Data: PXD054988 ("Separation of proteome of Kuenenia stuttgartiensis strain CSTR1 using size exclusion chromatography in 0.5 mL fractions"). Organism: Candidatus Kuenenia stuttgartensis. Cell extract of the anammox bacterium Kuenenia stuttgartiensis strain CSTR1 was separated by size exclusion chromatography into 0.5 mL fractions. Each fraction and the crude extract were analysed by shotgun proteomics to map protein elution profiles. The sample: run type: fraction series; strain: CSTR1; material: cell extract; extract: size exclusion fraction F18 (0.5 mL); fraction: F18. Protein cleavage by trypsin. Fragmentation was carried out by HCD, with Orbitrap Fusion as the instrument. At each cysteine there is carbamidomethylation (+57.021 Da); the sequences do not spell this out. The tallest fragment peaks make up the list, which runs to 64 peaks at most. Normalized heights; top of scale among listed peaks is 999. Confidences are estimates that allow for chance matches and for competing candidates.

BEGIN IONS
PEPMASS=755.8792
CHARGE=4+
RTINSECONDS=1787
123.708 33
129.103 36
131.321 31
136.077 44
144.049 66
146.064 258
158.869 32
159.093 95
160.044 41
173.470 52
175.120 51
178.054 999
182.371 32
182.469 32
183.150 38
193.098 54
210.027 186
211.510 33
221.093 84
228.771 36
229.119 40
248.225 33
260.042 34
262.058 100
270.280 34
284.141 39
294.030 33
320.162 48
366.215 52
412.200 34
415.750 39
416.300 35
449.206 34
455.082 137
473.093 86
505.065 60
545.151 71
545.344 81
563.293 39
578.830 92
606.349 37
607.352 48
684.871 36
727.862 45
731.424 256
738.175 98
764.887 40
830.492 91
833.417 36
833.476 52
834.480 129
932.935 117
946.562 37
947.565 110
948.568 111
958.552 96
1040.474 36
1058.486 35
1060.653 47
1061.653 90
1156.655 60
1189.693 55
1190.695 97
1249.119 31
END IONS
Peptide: LPWQTSEDTLLAHCPDPTGAVWELKR
Conf.: high, 90%
Mods: only the fixed ones
Elemental formula: C135H206N36O41S
Theoretical neutral mass: 3019.4862 Da
Mass error: +0.5 ppm
Explained intensity: 26%
Bonds covered: 11 of 25
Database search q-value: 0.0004
Organism: Kuenenia stuttgartiensis
Observed mass: 3019.488 Da
Marked peaks: 175.120 = y1 | 416.300 = y3 | 545.344 = y4 | 731.424 = y5 | 366.215 = y5++ | 830.492 = y6 | 415.750 = y6++ | 958.552 = y8 | 1156.655 = y10 | 578.830 = y10++ | 684.871 = y12++ | 764.887 = y13++ | 833.417 = y14++ | 1058.486 = b9 | 932.935 = b16++ | 1040.474 = b9-H2O | 183.150 = a2 | 412.200 = int(PWQ) | 159.093 = imm(W)
Likely also present: GYVELINITSSAIK [z=2] - 221.093 = b2 | 320.162 = b3 | 449.206 = b4 | 606.349 = y6 | 833.476 = y8 | 946.562 = y9